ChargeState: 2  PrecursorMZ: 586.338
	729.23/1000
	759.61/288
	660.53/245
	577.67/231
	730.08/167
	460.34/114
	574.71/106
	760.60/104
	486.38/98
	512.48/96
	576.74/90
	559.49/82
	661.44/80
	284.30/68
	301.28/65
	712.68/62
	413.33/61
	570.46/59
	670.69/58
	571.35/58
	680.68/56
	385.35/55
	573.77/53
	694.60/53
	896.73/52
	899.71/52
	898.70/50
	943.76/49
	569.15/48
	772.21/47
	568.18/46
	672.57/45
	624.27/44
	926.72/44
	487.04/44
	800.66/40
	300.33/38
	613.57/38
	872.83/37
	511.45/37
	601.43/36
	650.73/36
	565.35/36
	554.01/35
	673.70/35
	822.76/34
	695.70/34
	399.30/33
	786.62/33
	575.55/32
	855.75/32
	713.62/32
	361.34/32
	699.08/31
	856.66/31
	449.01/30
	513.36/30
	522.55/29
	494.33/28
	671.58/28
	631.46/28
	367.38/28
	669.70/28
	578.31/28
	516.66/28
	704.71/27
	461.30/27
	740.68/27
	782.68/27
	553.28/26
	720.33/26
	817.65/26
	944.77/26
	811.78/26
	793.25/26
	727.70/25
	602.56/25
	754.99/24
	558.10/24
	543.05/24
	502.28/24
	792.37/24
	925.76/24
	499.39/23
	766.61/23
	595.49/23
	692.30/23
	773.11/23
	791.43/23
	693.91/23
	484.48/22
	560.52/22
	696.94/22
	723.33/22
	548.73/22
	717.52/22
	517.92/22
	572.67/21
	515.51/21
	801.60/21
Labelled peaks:
  361.34 y3+ +DAR
  460.34 y4+ +V
  559.49 y5+ +V
  660.53 y6+ +T
  759.61 y7+ +V
  943.76 y9+ +AI
  300.33 b3+ +LDA
  413.33 b4+ +I
  512.48 b5+ +V
  613.57 b6+ +T
  595.49 b6-H2O+
  694.60 b7-H2O+
  385.35 a4+
  577.67 parent-H2O++
  461.30 y4+ isotope
  513.36 b5+ isotope
  560.52 y5+ isotope
  661.44 y6+ isotope
  760.60 y7+ isotope
  944.77 y9+ isotope
Assignment: LDAIVTVVDAR - confident
Modifications: none
Precursor neutral mass: 1170.661 Da
Stretches of unproven order: L1-D2, D9-R11

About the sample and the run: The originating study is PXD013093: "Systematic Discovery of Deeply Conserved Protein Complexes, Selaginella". Sample organism: Selaginella moellendorffii. Sample details: run type: fraction series; material: green tissue; extract: native protein extract, size exclusion chromatography; fraction: SEC fraction 20. The enzyme used for digestion was trypsin. Source instrument: Orbitrap Fusion Lumos. Fragment tolerance: 0.5 m/z.